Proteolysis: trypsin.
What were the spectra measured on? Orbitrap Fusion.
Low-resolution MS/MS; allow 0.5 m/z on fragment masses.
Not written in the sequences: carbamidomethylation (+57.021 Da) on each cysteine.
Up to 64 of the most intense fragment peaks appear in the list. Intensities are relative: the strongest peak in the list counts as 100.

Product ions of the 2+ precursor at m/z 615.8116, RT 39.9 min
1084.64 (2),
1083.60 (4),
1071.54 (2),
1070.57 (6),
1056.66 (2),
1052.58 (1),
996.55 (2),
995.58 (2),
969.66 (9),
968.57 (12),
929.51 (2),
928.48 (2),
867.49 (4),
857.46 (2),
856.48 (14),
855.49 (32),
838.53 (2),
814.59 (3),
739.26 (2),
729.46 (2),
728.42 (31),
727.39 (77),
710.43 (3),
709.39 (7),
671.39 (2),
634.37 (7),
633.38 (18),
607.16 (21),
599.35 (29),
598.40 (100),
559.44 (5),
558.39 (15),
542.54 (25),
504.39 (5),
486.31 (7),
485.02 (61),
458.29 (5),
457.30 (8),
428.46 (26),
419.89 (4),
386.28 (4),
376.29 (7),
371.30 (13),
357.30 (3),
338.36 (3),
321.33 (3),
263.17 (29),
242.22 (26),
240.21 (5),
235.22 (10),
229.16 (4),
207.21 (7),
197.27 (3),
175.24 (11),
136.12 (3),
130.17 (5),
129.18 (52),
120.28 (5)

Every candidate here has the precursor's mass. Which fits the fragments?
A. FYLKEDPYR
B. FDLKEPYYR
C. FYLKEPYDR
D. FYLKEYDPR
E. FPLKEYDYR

Pick B, FDLKEPYYR. b and y ions matched to peaks: 5 for A, 15 for B, 4 for C, 4 for D and 6 for E.

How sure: firm
Peak annotations:
  598.40 y4
  727.39 y5
  485.02 y7^2
  855.49 y6
  728.42 y5 isotope
  263.17 b2
  599.35 y4 isotope
  428.46 y6^2
  542.54 y8^2
  607.16 precursor-H2O^2
  633.38 b5
  856.48 y6 isotope
  968.57 y7
  175.24 y1
  235.22 a2
  969.66 y7 isotope
  376.29 b3
  634.37 b5 isotope
  486.31 b4-H2O
  709.39 y5-H2O
  504.39 b4
  1083.60 y8
  136.12 Y immonium
  338.36 y2
  1084.64 y8 isotope